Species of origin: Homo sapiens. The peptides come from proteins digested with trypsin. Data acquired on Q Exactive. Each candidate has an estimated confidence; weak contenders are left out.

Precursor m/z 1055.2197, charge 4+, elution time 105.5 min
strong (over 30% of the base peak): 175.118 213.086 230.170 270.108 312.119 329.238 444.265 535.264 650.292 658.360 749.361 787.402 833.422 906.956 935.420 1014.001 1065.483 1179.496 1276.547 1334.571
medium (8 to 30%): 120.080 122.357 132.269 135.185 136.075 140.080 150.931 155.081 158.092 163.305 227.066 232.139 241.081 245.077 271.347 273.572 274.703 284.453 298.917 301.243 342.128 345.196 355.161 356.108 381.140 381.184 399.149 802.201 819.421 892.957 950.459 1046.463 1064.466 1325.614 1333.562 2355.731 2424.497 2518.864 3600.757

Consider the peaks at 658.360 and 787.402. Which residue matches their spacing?
The separation is 129.042, consistent with glutamate (E) at residue mass 129.043.

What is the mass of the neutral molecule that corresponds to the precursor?
By the relation M = (m/z − 1.00728) × 4, M is 4216.850 Da.

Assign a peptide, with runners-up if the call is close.
1. (tmt)-VDVDEYDENK(tmt)FVDEEDGGDGQAGPDEGEVDSC(cam)LR [99%]

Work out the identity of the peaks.
175.118 is y1+ | 535.264 is y4+ | 650.292 is y5+ | 749.361 is y6+ | 935.420 is y8+ | 1064.466 is y9+ | 1179.496 is y10+ | 1276.547 is y11+ | 1333.562 is y12+ | 329.238 is b1+ | 444.265 is b2+ | 658.360 is b4+ | 787.402 is b5+ | 950.459 is b6+ | 1065.483 is b7+ | 833.422 is b10++ | 906.956 is b11++ | 1014.001 is b13++ | 158.092 is y1-NH3+ | 1046.463 is y9-H2O+ | 301.243 is a1+ | 155.081 is int(GP) | 213.086 is int(PD) | 227.066 is int(DE-H2O) | 245.077 is int(DE) | 270.108 is int(GPD) | 342.128 is int(PDE) | 399.149 is int(GPDE) | 120.080 is imm F | 136.075 is imm Y | 230.170 is whole tag | 1334.571 is y12+ isotope

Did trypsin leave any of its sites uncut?
1 found, after K10.

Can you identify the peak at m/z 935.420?
Peak m/z 935.420 -> y8+: the last 8 residues (GEVDSCLR), charge 1+.